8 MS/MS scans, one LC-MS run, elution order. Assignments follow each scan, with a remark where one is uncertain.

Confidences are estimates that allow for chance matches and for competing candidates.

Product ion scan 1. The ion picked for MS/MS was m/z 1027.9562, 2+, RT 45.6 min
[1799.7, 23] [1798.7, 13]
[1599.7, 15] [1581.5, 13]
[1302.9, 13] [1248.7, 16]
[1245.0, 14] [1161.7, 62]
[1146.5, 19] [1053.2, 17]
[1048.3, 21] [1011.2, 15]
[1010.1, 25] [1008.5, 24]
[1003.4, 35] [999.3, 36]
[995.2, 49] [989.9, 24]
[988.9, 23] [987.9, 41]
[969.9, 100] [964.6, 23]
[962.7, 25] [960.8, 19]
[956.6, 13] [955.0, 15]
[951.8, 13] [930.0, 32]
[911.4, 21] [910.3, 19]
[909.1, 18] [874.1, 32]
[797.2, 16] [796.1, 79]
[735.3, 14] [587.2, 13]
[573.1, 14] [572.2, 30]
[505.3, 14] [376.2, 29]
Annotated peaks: 376.2 [y1], 505.3 [y2], 796.1 [b5], 797.2 [b5 iso1], 909.1 [b6], 1048.3 [y7-H3PO4], 1146.5 [y7], 1161.7 [y8-H3PO4], 1581.5 [b12-H3PO4], 1599.7 [y11-H3PO4]
Interpretation: (tmt)-GAYC(cam)DLSS(ph)EEEEK(tmt) (45%); alternatively (tmt)-GAYC(cam)DLS(ph)SEEEEK(tmt) (45%)
The doubt is over which residue is modified.

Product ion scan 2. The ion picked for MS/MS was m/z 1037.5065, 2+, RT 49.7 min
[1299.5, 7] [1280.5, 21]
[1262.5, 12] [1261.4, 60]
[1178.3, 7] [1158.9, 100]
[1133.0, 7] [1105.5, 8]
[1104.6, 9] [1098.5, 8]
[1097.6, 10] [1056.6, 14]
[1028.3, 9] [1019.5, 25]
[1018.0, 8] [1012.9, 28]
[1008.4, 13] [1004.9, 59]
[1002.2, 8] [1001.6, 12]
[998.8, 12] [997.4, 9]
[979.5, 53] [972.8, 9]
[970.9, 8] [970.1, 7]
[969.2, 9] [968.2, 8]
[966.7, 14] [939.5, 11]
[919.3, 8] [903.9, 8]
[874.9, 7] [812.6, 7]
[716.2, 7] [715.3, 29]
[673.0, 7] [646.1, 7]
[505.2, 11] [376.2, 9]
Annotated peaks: 376.2 [y1], 505.2 [y2], 646.1 [b4], 715.3 [b5-H3PO4], 716.2 [b5-H3PO4 iso1], 812.6 [b6-H3PO4], 919.3 [y6], 997.4 [b7], 1028.3 [prec-H2O++], 1261.4 [y10], 1262.5 [y10 iso1], 1299.5 [b11-H3PO4]
Interpretation: (tmt)-SAEES(ph)PSGTLEATEK(tmt) (50%); alternatively (tmt)-S(ph)AEESPSGTLEATEK(tmt) (40%)
The doubt is over which residue is modified.

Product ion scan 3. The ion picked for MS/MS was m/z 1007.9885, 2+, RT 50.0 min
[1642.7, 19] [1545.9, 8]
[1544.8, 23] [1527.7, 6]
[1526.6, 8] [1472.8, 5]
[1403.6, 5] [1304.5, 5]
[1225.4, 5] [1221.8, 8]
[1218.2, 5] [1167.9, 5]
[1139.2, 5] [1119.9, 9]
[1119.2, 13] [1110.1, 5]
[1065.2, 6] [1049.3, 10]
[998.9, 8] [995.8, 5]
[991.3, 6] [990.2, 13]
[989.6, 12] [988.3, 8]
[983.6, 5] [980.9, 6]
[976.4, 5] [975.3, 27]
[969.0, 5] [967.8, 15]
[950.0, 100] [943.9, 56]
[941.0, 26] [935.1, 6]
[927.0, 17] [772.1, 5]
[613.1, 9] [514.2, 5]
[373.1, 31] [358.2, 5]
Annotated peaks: 358.2 [b1], 373.1 [y3], 514.2 [b3-H3PO4], 613.1 [b4-H3PO4], 772.1 [y7], 998.9 [prec-H2O++], 1225.4 [b10-H2O], 1304.5 [y13], 1403.6 [y14], 1472.8 [y15-H3PO4], 1544.8 [b14-H3PO4], 1545.9 [b14-H3PO4 iso1], 1642.7 [b14]
Interpretation: (tmt)-QSS(ph)VSSTASVNLGDPTR (60%); alternatively (tmt)-QS(ph)SVSSTASVNLGDPTR (20%); alternatively none of these (20%)
The doubt is over which residue is modified.

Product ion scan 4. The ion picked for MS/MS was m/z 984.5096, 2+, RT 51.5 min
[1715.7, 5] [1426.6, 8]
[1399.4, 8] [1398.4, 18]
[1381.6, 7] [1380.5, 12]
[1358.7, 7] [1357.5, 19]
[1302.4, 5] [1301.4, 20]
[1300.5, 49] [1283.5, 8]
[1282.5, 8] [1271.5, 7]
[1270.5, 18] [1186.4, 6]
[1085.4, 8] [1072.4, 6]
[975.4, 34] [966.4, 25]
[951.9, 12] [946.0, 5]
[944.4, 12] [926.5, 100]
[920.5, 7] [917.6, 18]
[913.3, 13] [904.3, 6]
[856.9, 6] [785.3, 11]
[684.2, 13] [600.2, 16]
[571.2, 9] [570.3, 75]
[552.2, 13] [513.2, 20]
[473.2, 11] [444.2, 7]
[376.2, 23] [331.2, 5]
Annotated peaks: 331.2 [b1], 376.2 [y1], 444.2 [b2], 473.2 [y2], 513.2 [b3-H2O], 552.2 [y3-H2O], 570.3 [y3], 571.2 [y3 iso1], 600.2 [b4-H3PO4], 684.2 [y4], 785.3 [y5], 975.4 [prec-H2O++], 1072.4 [y8], 1085.4 [b9-H3PO4], 1186.4 [b10-H3PO4], 1270.5 [y10], 1271.5 [y10 iso1], 1300.5 [b11-H3PO4], 1301.4 [b11-H3PO4 iso1], 1380.5 [b11-H2O], 1398.4 [b11], 1399.4 [b11 iso1], 1426.6 [y12-H3PO4]
Interpretation: (tmt)-TLSS(ph)PTGTETNPPK(tmt) (50%); alternatively (tmt)-TLS(ph)SPTGTETNPPK(tmt) (45%)
The doubt is over which residue is modified.

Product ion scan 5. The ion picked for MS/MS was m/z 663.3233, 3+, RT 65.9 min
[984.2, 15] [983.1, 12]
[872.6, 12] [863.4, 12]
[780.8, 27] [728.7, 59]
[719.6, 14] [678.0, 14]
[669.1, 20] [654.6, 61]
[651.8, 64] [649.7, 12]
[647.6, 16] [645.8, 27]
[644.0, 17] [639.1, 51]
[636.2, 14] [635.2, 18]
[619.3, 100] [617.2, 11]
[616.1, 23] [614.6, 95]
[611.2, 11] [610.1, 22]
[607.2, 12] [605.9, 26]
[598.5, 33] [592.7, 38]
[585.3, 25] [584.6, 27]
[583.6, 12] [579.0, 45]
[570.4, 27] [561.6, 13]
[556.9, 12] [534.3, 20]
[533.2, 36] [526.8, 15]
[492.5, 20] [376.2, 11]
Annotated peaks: 533.2 [y5], 585.3 [b9++], 619.3 [b10-H2O++], 678.0 [b11++], 728.7 [b12++]
Interpretation: (tmt)-GSLSS(ph)LEQGSVTGTEAR (20%); alternatively (tmt)-GS(ph)LSSLEQGSVTGTEAR (20%); alternatively (tmt)-GSLS(ph)SLEQGSVTGTEAR (15%); alternatively none of these (45%)
The doubt is over which residue is modified.

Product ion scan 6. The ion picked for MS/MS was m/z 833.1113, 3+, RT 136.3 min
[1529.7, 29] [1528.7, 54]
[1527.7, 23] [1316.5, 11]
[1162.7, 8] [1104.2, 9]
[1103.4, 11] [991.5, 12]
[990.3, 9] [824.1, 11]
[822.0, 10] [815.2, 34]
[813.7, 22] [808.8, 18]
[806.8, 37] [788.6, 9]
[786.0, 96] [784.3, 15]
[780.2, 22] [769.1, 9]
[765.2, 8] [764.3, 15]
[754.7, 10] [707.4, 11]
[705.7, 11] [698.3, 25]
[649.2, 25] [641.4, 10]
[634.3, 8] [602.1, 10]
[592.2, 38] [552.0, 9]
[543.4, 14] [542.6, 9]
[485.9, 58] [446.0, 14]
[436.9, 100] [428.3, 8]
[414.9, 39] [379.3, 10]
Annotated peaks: 379.3 [b3-H3PO4++], 428.3 [b3++], 436.9 [b4-H3PO4++], 485.9 [b4++], 592.2 [b6++ or b7-H3PO4++], 641.4 [b7++], 649.2 [b8-H3PO4++], 698.3 [b8++ or y6-H2O], 705.7 [b9-H3PO4++], 754.7 [b9++], 764.3 [y13++], 822.0 [y14++], 990.3 [y8], 1103.4 [y9], 1104.2 [y9 iso1], 1527.7 [y13]
Interpretation: (tmt)-K(tmt)TS(ph)DPDVILC(cam)NSVELIR (70%); alternatively (tmt)-K(tmt)T(ph)SDPDVILC(cam)NSVELIR (20%)
The doubt is over which residue is modified.

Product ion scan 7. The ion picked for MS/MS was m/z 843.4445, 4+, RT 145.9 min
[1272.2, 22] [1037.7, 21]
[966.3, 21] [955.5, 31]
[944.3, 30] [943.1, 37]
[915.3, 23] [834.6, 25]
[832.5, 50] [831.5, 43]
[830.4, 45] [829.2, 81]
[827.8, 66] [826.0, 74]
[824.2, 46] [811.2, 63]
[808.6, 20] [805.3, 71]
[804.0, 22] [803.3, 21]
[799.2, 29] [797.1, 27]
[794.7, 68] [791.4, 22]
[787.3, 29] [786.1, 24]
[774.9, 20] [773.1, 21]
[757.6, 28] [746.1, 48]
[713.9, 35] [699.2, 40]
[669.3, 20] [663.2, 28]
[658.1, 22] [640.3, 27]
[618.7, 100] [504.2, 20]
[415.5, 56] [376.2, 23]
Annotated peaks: 376.2 [y1], 415.5 [y5++], 504.2 [y2], 618.7 [y9++], 640.3 [b4-H2O], 658.1 [b4], 786.1 [b14++], 829.2 [y5], 830.4 [y5 iso1], 834.6 [b15++], 1037.7 [y17++]
Interpretation: (tmt)-SPDEPSTPGTVVSSPSIST(ph)PPIVPDIQK(tmt) (20%); alternatively (tmt)-SPDEPSTPGTVVSSPS(ph)ISTPPIVPDIQK(tmt) (15%); alternatively (tmt)-SPDEPSTPGTVVSS(ph)PSISTPPIVPDIQK(tmt) (15%); alternatively (tmt)-SPDEPSTPGTVVSSPSIS(ph)TPPIVPDIQK(tmt) (15%); alternatively none of these (35%)
The doubt is over which residue is modified.

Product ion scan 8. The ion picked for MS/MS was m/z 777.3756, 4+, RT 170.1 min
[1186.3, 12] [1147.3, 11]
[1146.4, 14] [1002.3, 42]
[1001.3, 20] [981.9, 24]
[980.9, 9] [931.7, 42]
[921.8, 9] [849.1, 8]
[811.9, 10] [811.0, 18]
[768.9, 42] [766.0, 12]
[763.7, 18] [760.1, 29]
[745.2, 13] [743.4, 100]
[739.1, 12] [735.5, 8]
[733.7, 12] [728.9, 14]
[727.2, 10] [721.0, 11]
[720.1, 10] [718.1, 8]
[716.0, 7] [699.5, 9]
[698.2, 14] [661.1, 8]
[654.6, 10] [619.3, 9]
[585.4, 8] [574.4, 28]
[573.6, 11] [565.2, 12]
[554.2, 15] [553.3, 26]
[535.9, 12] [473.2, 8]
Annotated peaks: 619.3 [y5], 931.7 [b13++], 980.9 [b14++ or b15-H3PO4++]
Interpretation: (tmt)-ASS(ph)PC(cam)QEFEQFQIVPTVETPYLAR (70%); alternatively (tmt)-AS(ph)SPC(cam)QEFEQFQIVPTVETPYLAR (15%)
The doubt is over which residue is modified.

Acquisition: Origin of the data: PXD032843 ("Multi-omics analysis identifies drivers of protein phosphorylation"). Material from Mus musculus was analysed. Recorded for this sample: strain: Collaborative Cross strains (mixed in multiplex); material: liver; treatment: fasted 6 hours; extract: Fe-NTA phosphopeptide enrichment; multiplexed samples: male and female mice of 58 Collaborative Cross strains plus pooled reference. The digest was prepared with trypsin. Fragmentation type: CID. Fragments were measured at unit resolution, so match them within 0.5 m/z.